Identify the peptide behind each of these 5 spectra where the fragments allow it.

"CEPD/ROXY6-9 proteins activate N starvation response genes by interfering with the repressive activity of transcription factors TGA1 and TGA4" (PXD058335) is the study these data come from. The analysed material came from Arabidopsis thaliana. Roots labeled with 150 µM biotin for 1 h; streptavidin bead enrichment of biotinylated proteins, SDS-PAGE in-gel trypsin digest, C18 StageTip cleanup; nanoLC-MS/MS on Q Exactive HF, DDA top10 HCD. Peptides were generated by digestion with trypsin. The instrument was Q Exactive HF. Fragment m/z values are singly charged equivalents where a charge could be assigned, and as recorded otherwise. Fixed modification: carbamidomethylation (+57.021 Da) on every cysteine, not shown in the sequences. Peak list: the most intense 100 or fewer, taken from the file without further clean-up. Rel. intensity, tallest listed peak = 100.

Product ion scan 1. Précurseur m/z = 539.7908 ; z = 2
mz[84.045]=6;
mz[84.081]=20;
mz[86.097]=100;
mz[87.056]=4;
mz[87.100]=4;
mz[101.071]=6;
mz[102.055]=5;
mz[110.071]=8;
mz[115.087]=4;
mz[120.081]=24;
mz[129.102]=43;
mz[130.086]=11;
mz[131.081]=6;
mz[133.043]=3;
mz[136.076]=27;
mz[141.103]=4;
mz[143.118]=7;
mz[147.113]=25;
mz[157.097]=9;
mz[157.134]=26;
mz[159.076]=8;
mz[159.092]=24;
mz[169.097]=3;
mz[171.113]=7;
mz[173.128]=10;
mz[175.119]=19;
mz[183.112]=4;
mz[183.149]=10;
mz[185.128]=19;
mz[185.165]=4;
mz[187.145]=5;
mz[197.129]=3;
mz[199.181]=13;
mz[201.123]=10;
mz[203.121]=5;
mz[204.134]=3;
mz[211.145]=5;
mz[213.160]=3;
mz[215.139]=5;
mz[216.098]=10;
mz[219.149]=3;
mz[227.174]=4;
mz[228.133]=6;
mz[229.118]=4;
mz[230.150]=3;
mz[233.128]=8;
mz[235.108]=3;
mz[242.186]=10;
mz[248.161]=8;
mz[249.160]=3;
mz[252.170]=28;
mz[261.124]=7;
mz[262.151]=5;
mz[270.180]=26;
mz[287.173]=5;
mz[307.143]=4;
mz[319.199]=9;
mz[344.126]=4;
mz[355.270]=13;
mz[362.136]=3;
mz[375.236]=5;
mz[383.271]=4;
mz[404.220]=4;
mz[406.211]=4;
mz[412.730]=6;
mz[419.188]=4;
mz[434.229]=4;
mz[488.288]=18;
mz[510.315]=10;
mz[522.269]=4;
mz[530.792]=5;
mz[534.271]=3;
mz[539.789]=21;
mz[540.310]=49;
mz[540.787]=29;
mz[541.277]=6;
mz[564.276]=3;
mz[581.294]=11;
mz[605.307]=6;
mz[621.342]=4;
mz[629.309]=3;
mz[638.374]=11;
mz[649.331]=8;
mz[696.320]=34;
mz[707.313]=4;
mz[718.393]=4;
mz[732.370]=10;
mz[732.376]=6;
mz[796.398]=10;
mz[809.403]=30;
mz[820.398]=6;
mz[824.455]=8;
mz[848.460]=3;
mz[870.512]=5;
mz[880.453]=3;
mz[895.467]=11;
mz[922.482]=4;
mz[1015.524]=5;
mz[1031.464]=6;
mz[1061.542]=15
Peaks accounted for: 84.08 (Imm-K-NH3); 86.10 (Imm-L/I); 87.10 (Imm-L/I+i); 120.08 (Imm-F); 129.10 (a_1); 130.09 (y_1-NH3); 147.11 (y_1); 199.18 (int. LI-CO); 201.12 (int. ID-CO); 227.17 (int. LI); 229.12 (int. ID); 230.15 (y_2-H2O); 242.19 (a_2); 248.16 (y_2); 252.17 (b_2-H2O); 270.18 (b_2); 319.20 (y_3); 355.27 (a_3); 383.27 (b_3); 434.23 (y_4); 530.79 (p-H2O^2); 539.79 (p^2); 564.28 (y_5-NH3); 581.29 (y_5); 696.32 (y_6); 809.40 (y_7); 922.48 (y_8)
Best candidate: K[Formyl]LIDFDATK
Posterior probability: 45%
Other contenders: [Formyl]-KLIDFDATK - 40%
The peaks do not settle the modification site.

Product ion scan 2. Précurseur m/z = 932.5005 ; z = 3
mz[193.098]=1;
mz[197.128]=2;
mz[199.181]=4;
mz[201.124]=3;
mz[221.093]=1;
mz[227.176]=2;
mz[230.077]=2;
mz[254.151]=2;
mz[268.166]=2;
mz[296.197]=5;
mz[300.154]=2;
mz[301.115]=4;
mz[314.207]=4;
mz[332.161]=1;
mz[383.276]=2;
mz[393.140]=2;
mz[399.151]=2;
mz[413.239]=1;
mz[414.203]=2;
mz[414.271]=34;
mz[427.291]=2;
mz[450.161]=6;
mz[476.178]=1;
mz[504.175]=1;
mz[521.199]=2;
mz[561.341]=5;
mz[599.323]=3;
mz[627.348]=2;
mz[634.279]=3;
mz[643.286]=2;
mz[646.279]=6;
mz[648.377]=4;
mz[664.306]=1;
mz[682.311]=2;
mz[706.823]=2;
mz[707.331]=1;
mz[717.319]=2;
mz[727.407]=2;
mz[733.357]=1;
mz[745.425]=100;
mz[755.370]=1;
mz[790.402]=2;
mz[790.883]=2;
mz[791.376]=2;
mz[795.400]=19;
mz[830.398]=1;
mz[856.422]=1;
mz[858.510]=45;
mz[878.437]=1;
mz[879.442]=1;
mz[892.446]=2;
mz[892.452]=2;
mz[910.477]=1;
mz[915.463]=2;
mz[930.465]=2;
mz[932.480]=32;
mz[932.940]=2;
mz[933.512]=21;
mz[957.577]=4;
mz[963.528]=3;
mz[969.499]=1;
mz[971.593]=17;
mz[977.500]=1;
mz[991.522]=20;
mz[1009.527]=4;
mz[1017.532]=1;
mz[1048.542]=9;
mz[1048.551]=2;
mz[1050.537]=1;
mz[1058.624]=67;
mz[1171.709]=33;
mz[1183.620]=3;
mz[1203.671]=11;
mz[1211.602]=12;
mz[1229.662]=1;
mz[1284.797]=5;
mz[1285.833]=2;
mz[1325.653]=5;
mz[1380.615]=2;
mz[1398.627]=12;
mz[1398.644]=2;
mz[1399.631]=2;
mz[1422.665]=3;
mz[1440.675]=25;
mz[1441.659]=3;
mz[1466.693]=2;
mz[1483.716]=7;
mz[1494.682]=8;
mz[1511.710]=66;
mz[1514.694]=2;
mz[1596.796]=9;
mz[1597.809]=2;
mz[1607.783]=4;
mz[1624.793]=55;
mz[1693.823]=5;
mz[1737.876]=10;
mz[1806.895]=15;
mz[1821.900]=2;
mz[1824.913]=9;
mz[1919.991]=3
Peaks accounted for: none
Best candidate: none found

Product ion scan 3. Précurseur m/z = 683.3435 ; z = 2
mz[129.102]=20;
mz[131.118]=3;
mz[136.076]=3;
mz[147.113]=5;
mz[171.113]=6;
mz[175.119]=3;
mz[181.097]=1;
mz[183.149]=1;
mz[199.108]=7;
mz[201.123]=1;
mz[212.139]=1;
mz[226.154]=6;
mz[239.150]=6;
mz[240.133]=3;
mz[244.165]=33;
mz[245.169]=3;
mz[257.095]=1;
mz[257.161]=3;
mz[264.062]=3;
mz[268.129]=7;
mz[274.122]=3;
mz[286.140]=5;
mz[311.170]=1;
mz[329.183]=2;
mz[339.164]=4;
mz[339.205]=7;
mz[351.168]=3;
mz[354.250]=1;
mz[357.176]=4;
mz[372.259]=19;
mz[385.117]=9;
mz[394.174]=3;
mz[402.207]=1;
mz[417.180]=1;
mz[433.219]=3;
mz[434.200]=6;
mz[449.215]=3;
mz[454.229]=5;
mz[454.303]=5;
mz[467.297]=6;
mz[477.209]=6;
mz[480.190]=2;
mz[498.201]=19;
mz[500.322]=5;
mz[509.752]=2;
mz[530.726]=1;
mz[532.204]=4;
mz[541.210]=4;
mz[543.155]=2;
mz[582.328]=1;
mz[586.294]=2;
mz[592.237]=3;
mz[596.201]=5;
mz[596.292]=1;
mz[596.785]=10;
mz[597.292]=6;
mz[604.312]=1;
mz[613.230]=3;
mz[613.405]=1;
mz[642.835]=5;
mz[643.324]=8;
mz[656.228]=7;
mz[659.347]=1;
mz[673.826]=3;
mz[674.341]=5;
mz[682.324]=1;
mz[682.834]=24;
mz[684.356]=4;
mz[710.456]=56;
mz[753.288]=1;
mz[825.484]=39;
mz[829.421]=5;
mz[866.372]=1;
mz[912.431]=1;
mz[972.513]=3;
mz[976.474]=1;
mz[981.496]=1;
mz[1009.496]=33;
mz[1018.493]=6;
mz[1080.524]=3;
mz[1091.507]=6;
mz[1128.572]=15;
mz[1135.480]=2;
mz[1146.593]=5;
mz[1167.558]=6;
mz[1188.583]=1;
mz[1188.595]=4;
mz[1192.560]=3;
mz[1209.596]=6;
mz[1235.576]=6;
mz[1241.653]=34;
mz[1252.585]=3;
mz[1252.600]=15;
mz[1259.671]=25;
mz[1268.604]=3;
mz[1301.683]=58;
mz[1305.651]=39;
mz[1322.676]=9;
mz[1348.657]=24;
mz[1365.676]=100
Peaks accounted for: 129.10 (y_1-H2O); 147.11 (y_1); 226.15 (y_2-H2O); 244.17 (y_2); 245.17 (y_2+i); 339.21 (int. PLQ); 354.25 (y_3-H2O); 372.26 (y_3); 394.17 (b_3); 454.23 (int. DPLQ); 467.30 (int. PLQK); 477.21 (b_4-CH4SO); 500.32 (y_4); 541.21 (b_4); 592.24 (b_5-CH4SO); 613.41 (y_5); 656.23 (b_5); 674.34 (p-H2O^2); 710.46 (y_6); 753.29 (b_6); 825.48 (y_7); 866.37 (b_7); 972.51 (y_8); 1365.68 (p)
Best candidate: [Formyl]-VHEM[Oxidation]DPLQKPK
Posterior probability: 85%
Other contenders: anything else - 15%
PTMs: formylation on the N-terminus and oxidation on M4
Order not fixed by the main ion series: V1-E3

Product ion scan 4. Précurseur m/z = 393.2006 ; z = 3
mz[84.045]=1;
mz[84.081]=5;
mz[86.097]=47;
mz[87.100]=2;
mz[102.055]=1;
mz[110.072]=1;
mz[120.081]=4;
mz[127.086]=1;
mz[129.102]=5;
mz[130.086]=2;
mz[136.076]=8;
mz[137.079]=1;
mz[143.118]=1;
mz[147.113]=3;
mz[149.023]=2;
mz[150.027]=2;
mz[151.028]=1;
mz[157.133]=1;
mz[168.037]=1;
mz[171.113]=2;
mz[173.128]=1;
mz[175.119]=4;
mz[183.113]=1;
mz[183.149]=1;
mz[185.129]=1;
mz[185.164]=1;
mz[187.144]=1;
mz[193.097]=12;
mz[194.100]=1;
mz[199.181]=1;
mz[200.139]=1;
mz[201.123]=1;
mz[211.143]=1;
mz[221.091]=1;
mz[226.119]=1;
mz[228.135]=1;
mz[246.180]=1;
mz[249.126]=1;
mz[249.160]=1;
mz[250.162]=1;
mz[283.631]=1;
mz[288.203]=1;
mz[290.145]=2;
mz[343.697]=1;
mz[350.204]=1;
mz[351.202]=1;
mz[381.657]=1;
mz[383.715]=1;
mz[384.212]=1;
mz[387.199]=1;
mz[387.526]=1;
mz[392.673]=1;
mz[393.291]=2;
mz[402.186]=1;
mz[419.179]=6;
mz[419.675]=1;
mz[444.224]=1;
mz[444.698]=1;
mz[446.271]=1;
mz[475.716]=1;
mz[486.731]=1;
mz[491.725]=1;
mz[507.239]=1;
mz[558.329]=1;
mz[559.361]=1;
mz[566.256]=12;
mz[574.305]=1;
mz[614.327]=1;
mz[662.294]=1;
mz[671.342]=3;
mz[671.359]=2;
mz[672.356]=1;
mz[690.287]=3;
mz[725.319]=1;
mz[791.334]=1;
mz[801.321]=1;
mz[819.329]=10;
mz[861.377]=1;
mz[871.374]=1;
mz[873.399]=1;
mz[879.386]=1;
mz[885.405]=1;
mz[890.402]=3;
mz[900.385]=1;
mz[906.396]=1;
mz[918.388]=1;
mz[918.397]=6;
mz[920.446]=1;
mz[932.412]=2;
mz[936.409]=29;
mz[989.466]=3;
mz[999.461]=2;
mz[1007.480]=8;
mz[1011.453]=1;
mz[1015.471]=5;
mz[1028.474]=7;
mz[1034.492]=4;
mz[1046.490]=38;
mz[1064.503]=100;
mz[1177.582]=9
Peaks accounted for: 84.08 (Imm-K-NH3); 86.10 (Imm-L/I); 87.10 (Imm-L/I+i); 110.07 (Imm-H); 129.10 (y_1-H2O); 130.09 (y_1-NH3); 143.12 (a_2); 147.11 (y_1); 157.13 (int. IA-CO); 171.11 (b_2); 185.13 (int. IA); 246.18 (y_2); 387.20 (p-H2O^3); 387.53 (p-NH3^3); 507.24 (b_10-H2O^2); 920.45 (y_8); 932.41 (b_9); 989.47 (y_9-H2O); 1007.48 (y_9); 1046.49 (y_10-H2O); 1064.50 (y_10); 1177.58 (p)
Best candidate: IGSSVIAHEVK plus a calcium ion in place of two protons (+37.947 Da), site not determined
Posterior probability: 85%
Other contenders: anything else - 15%

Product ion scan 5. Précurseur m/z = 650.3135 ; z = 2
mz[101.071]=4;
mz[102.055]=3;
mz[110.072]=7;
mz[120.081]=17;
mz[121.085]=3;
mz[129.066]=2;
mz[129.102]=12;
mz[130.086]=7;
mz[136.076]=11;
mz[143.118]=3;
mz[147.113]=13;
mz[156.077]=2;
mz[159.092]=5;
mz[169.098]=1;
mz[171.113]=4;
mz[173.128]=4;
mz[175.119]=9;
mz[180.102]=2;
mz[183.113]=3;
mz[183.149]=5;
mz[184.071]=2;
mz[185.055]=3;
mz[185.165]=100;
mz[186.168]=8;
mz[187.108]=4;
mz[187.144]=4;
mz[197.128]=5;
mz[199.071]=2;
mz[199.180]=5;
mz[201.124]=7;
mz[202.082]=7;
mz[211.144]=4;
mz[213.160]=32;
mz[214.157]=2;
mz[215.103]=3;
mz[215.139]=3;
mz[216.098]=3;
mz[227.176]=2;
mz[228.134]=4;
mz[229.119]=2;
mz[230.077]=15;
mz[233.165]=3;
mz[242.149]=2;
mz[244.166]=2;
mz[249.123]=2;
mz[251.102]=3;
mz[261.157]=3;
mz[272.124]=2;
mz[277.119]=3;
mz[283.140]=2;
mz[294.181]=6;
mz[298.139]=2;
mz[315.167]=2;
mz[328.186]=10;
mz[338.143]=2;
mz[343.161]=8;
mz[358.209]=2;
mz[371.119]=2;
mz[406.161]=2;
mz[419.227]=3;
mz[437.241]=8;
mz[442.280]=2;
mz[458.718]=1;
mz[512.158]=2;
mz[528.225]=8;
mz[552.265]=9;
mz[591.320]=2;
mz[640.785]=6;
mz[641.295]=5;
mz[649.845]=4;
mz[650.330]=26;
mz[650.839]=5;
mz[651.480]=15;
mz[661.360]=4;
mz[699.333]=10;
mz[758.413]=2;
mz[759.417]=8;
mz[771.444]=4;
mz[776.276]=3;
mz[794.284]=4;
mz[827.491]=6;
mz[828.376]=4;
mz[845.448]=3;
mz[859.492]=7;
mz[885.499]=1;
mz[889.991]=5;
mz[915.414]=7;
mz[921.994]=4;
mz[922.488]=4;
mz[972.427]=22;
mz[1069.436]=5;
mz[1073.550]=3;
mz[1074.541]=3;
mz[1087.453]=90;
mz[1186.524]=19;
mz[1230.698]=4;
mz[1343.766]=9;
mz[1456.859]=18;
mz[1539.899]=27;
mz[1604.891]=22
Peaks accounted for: 102.06 (Imm-E); 120.08 (Imm-F); 121.09 (Imm-F+i); 129.10 (y_1-H2O); 130.09 (y_1-NH3); 147.11 (y_1); 185.17 (a_2); 186.17 (a_2+i); 187.11 (int. VD-CO); 213.16 (b_2); 215.10 (int. VD); 249.12 (int. EF-CO); 272.12 (int. VDG); 277.12 (int. EF); 294.18 (y_2); 328.19 (b_3); 406.16 (int. FDE[Methyl]); 419.23 (y_3-H2O); 437.24 (y_3); 552.27 (y_4); 699.33 (y_5); 828.38 (y_6); 915.41 (y_7); 972.43 (y_8); 1069.44 (y_9-H2O); 1087.45 (y_9); 1186.52 (y_10)
Best candidate: IVDGSEFDE[Methyl]FK
Posterior probability: 90%
Other contenders: none
PTMs: methylation on E9
Order not fixed by the main ion series: none